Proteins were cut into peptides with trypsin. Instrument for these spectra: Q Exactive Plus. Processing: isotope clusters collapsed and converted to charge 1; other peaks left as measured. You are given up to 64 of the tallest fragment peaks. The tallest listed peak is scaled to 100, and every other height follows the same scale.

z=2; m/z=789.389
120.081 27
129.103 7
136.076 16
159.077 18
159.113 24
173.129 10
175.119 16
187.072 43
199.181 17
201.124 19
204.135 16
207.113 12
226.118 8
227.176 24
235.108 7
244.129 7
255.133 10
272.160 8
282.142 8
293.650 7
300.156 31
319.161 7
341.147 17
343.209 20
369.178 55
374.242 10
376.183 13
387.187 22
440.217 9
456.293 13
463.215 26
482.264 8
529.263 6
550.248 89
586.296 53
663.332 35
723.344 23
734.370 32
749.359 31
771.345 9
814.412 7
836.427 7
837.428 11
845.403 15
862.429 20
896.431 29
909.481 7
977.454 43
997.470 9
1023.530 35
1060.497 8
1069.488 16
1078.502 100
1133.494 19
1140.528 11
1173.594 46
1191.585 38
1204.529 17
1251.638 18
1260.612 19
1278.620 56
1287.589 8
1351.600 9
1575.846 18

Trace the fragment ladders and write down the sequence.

The precursor's neutral mass is 1576.763 Da, given m/z 789.389 and charge 2+.

y series, C-terminal end first, starting from the mass of water plus a proton (19.018):
y2 204.135: +185.117 = a gap consistent with G + K
y3 319.161: +115.026 = D
y4 376.183: +57.022 = G
y5 463.215: +87.032 = S
y6 550.248: +87.033 = S
y7 663.332: +113.084 = L/I
y8 734.370: +71.038 = A
y9 862.429: +128.059 = Q
y10 977.454: +115.025 = D
y11 1078.502: +101.048 = T
y12 1191.585: +113.083 = L/I
y13 1278.620: +87.035 = S
From the end of the y ladder to the whole peptide (MH+): 299.15 = a gap consistent with L/I + W

b-ion series, N-terminus onward, starting at 1.007 (a proton):
b ion 187.072: +186.065 = a gap consistent with W, or A + D, or E + G
b ion 300.156: +113.084 = L/I
b ion 387.187: +87.031 = S

That gives {186.065}LSLTDQALSSGD{185.117}; these steps do not settle the rest. L stands for leucine or isoleucine, which have the same mass.

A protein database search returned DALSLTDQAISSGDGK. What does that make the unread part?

DA weighs 186.064, for the gap of 186.065.
GK weighs 185.116, for the gap of 185.117.
Peptide mass: 1576.758 Da (calculated).

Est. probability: 0.99
Fragment ions: 129.10 = y1-18, 159.08 = a2, 173.13 = internal-LS-28, 187.07 = b2, 201.12 = internal-LS, 204.14 = y2, 272.16 = a3, 282.14 = b3-18, 300.16 = b3, 319.16 = y3, 369.18 = b4-18, 376.18 = y4, 387.19 = b4, 463.22 = y5, 482.26 = b5-18, 550.25 = y6, 663.33 = y7, 734.37 = y8, 845.40 = y9-17, 862.43 = y9, 977.45 = y10, 1060.50 = y11-18, 1078.50 = y11, 1191.59 = y12, 1260.61 = y13-18, 1278.62 = y13